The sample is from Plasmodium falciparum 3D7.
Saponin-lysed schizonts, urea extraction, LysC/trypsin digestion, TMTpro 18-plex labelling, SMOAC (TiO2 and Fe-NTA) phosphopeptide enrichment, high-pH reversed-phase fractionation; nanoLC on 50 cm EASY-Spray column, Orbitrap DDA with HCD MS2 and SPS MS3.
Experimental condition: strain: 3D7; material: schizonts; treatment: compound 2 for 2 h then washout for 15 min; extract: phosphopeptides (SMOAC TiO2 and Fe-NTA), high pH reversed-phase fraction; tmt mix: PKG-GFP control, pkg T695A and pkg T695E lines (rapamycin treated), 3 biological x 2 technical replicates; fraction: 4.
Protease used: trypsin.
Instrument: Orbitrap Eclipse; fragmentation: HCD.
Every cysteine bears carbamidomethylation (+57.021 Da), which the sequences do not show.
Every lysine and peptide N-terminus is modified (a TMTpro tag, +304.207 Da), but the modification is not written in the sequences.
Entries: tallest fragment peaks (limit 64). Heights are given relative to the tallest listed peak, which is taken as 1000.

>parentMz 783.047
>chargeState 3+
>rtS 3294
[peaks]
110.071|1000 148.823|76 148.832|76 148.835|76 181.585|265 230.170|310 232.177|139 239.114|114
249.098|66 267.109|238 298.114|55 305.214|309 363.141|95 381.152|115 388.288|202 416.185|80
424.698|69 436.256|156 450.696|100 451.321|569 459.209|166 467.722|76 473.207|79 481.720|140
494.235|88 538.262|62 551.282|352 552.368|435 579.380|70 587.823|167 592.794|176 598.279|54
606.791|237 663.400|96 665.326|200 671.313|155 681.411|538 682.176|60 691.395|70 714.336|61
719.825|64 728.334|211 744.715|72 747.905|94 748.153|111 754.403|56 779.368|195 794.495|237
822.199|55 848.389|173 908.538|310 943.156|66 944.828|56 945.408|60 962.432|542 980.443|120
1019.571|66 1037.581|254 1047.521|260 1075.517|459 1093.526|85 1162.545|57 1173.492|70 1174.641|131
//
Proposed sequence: MDNNS(+79.97)NIHENIETK (secure, 99%)
PTMs: phosphorylation on S5
Intensity explained: 68%
Backbone bonds with an ion: 11 of 13
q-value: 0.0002
Peak assignments: 110.071 immonium H; 239.114 int HE-CO; 249.098 int HE-H2O; 267.109 int HE; 305.214 cleaved tag; 363.141 int HEN-H2O; 381.152 int HEN; 436.256 b1; 451.321 y1; 494.235 int NIHE; 551.282 b2; 552.368 y2; 587.823 y7++; 606.791 b8-H3PO4++; 663.400 y3-H2O; 665.326 b3; 671.313 b9-H3PO4++; 681.411 y3; 728.334 b10-H3PO4++; 779.368 b4; 794.495 y4; 848.389 b5-H3PO4; 908.538 y5; 962.432 b6-H3PO4; 1019.571 y6-H2O; 1037.581 y6; 1075.517 b7-H3PO4; 1173.492 b7; 1174.641 y7